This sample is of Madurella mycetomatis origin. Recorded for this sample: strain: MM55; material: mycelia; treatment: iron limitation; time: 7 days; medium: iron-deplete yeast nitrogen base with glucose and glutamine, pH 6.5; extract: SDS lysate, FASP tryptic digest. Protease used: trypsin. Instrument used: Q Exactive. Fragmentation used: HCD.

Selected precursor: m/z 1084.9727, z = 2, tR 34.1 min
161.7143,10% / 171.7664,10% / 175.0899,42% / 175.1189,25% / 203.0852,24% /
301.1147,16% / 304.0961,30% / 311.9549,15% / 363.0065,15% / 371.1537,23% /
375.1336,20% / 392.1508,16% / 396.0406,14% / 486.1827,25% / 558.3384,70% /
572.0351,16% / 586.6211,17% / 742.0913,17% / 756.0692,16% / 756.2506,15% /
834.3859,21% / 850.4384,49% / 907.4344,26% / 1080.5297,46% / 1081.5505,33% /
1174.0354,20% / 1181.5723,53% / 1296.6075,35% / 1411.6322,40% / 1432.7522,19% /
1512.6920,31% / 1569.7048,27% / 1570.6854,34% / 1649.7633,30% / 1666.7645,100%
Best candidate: AMGDQPGTDDTTEYEGQVVR
ID confidence: 99%
Formula: C88H137N25O37S | Error: -0.9 ppm | Bonds covered: 12 of 19 | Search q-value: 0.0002 | Protein's organism: Madurella mycetomatis
Fragment annotation: a2 175.0899, y1 175.1189, b2 203.0852, int(GDQ) 301.1147, int(MGD) 304.0961, int(PGTD) 371.1537, b4 375.1336, int(PGTDD) 486.1827, y5 558.3384, y7 850.4384, y9 1080.5297, y10 1181.5723, y11 1296.6075, y12 1411.6322, y13 1512.6920, y14 1569.7048, y15 1666.7645